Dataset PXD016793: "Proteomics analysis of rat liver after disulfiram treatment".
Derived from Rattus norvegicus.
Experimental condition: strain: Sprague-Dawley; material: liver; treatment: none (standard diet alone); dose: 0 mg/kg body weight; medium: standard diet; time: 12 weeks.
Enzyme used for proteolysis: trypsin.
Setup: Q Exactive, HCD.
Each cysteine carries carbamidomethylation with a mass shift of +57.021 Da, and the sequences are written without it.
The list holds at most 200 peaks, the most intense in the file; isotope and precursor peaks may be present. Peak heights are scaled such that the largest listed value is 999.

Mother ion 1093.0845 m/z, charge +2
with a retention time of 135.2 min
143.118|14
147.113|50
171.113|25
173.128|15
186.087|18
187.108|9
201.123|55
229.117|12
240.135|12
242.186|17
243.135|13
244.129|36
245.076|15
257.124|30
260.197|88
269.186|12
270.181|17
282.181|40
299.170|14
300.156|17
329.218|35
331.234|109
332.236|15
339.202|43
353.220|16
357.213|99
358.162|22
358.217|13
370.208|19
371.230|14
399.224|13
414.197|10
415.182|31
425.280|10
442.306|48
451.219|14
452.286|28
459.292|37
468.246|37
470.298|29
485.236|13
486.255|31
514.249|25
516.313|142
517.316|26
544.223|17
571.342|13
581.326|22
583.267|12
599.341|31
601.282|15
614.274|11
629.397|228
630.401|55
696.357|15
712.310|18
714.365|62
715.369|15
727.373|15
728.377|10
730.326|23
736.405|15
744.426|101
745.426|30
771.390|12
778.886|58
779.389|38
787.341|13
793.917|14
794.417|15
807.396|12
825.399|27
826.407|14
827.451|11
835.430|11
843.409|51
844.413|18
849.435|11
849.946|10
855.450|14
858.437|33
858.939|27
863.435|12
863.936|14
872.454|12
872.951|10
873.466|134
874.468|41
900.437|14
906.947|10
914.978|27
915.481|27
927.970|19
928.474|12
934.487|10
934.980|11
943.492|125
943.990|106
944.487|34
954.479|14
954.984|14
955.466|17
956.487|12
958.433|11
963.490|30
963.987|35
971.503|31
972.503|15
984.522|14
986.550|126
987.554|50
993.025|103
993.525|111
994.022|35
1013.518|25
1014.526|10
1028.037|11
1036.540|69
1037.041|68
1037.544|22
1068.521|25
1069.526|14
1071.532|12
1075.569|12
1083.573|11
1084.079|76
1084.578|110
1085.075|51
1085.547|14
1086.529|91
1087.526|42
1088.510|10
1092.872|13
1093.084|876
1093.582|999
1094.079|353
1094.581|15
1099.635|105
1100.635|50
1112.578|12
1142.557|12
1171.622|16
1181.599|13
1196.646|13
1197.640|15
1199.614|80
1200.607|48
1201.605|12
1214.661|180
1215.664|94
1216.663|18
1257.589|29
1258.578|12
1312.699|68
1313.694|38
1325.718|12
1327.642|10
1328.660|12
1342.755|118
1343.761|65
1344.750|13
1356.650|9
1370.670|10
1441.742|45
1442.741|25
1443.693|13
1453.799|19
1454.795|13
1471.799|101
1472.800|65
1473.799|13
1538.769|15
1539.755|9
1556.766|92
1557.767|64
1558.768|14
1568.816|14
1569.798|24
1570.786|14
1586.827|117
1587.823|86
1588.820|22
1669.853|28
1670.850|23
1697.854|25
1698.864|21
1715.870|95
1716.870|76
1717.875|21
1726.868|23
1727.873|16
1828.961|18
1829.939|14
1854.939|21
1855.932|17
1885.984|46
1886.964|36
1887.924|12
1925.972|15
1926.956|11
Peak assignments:
* 147.113 = y1 +K
* 260.197 = y2 +L
* 331.234 = y3 +A
* 459.292 = y4 +Q
* 516.313 = y5 +G
* 629.397 = y6 +L
* 744.426 = y7 +D
* 873.466 = y8 +E
* 986.550 = y9 +L
* 1099.635 = y10 +L
* 1214.661 = y11 +D
* 1342.755 = y12 +K
* 1471.799 = y13 +E
* 736.405 = y13²⁺
* 1586.827 = y14 +D
* 793.917 = y14²⁺
* 1715.870 = y15 +E
* 858.437 = y15²⁺
* 1828.961 = y16 +L
* 914.978 = y16²⁺
* 1885.984 = y17 +G
* 943.492 = y17²⁺
* 993.025 = y18²⁺ +V
* 1036.540 = y19²⁺ +S
* 201.123 = b2 +LS
* 357.213 = b4 +VG
* 470.298 = b5 +L
* 599.341 = b6 +E
* 714.365 = b7 +D
* 843.409 = b8 +E
* 971.503 = b9 +K
* 1086.529 = b10 +D
* 1199.614 = b11 +L
* 1312.699 = b12 +L
* 1441.742 = b13 +E
* 1556.766 = b14 +D
* 778.886 = b14²⁺
* 1669.853 = b15 +L
* 835.430 = b15²⁺
* 1726.868 = b16 +G
* 863.936 = b16²⁺
* 1854.939 = b17 +Q
* 927.970 = b17²⁺
* 1925.972 = b18 +A
* 963.490 = b18²⁺
* 242.186 = y2-H2O
* 855.450 = y8-H2O
* 1196.646 = y11-H2O
* 1197.640 = y11-NH3
* 1325.718 = y12-NH3
* 1453.799 = y13-H2O
* 1568.816 = y14-H2O
* 1569.798 = y14-NH3
* 1697.854 = y15-H2O
* 849.435 = y15-H2O²⁺
* 934.487 = y17-H2O²⁺
* 282.181 = b3-H2O
* 339.202 = b4-H2O
* 452.286 = b5-H2O
* 581.326 = b6-H2O
* 696.357 = b7-H2O
* 825.399 = b8-H2O
* 954.479 = b9-NH3
* 1068.521 = b10-H2O
* 1181.599 = b11-H2O
* 1538.769 = b14-H2O
* 173.128 = a2
* 329.218 = a4
* 571.342 = a6
* 1171.622 = a11
* 1084.079 = precursor-H2O²⁺
* 1084.578 = precursor-NH3²⁺
* 1093.084 = precursor²⁺
* 143.118 = int. GL-CO
* 171.113 = int. GL
* 186.087 = int. GQ
* 187.108 = int. SV
* 229.117 = int. DL
* 243.135 = int. LE
* 244.129 = int. KD
* 245.076 = int. ED
* 257.124 = int. GQA
* 270.181 = int. VGL
* 299.170 = int. LGQ
* 300.156 = int. GLE
* 358.162 = int. LED
* 370.208 = int. LGQA
* 399.224 = int. VGLE
* 414.197 = int. DLGQ
* 415.182 = int. GLED
* 486.255 = int. EKDL
* 332.236 = y3+i
* 358.217 = b4+i
* 517.316 = y5+i
* 630.401 = y6+i
* 715.369 = b7+i
* 745.426 = y7+i
* 779.389 = b14²⁺+i
* 794.417 = y14²⁺+i
* 826.407 = b8-H2O+i
* 844.413 = b8+i
* 858.939 = y15²⁺+i
* 874.468 = y8+i
* 915.481 = y16²⁺+i
* 928.474 = b17²⁺+i
* 943.990 = y17²⁺+i
* 944.487 = y17²⁺+2i
* 963.987 = b18²⁺+i
* 972.503 = b9+i
* 987.554 = y9+i
* 993.525 = y18²⁺+i
* 994.022 = y18²⁺+2i
* 1037.041 = y19²⁺+i
* 1037.544 = y19²⁺+2i
* 1069.526 = b10-H2O+i
* 1085.075 = precursor-NH3²⁺+i
* 1087.526 = b10+i
* 1093.582 = precursor²⁺+i
* 1094.079 = precursor²⁺+2i
* 1094.581 = precursor²⁺+3i
* 1100.635 = y10+i
* 1200.607 = b11+i
* 1201.605 = b11+2i
* 1215.664 = y11+i
* 1216.663 = y11+2i
* 1313.694 = b12+i
* 1343.761 = y12+i
* 1442.741 = b13+i
* 1454.795 = y13-H2O+i
* 1472.800 = y13+i
* 1473.799 = y13+2i
* 1557.767 = b14+i
* 1558.768 = b14+2i
* 1587.823 = y14+i
* 1588.820 = y14+2i
* 1670.850 = b15+i
* 1698.864 = y15-H2O+i
* 1716.870 = y15+i
* 1717.875 = y15+2i
* 1727.873 = b16+i
* 1855.932 = b17+i
Suggested sequence: LSVGLEDEKDLLEDLGQALK
Conf.: 99%
Monoisotopic mass: 2184.1525 Da; Explained intensity: 90%; Cleavages seen: 19 of 19; Measured neutral mass: 2184.154 Da